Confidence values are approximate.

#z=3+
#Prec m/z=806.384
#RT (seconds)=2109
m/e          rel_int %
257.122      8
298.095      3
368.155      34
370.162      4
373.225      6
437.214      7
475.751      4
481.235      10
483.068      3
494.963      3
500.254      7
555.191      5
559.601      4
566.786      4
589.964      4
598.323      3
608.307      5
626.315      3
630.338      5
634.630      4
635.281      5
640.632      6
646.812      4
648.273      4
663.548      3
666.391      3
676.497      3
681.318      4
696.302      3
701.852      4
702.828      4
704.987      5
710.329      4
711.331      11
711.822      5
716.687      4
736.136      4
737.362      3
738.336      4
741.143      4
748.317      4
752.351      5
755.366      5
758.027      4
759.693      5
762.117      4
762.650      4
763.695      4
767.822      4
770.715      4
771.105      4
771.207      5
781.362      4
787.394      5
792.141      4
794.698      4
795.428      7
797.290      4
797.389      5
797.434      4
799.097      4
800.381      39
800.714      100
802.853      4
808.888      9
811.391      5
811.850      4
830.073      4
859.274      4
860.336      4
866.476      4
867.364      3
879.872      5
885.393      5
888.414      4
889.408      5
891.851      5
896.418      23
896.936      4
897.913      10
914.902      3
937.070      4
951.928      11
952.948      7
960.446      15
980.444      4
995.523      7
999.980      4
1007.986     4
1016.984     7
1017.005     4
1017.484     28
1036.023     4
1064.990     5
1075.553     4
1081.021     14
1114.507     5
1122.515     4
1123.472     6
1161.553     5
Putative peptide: QQQLQEELQC[Carbamidomethyl]HEAELQHLR
Confidence in the match: almost certain, 99%
Modified residues: carbamidomethylation on C10
Ion assignments: 257.122 (b2), 298.095 (internal C[Carbamidomethyl]H), 368.155 (b3-NH3), 481.235 (b4-NH3), 555.191 (internal QC[Carbamidomethyl]HE), 566.786 (y9++), 598.323 (a5), 608.307 (b5-H2O), 626.315 (b5), 646.812 (y10++), 666.391 (y5), 702.828 (b11-H2O++), 711.822 (b11++), 737.362 (b6-H2O), 738.336 (b6-NH3), 755.366 (b6), 763.695 (y18+++), 767.822 (b12-NH3++), 795.428 (y6), 800.381 (parent-H2O+++), 800.714 (parent-NH3+++), 802.853 (b13-H2O++), 811.850 (b13++), 866.476 (y7), 867.364 (b14-H2O++), 896.418 (y14++), 951.928 (y15-NH3++), 960.446 (y15++), 980.444 (b8-NH3), 995.523 (y8), 1007.986 (y16-H2O++), 1017.005 (y16++), 1081.021 (y17++)

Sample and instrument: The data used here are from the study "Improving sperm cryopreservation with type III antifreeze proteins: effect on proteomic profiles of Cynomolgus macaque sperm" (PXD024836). Sample details: organism: Macaca fascicularis; material: sperm. Cleaved with trypsin. The data come from timsTOF Pro.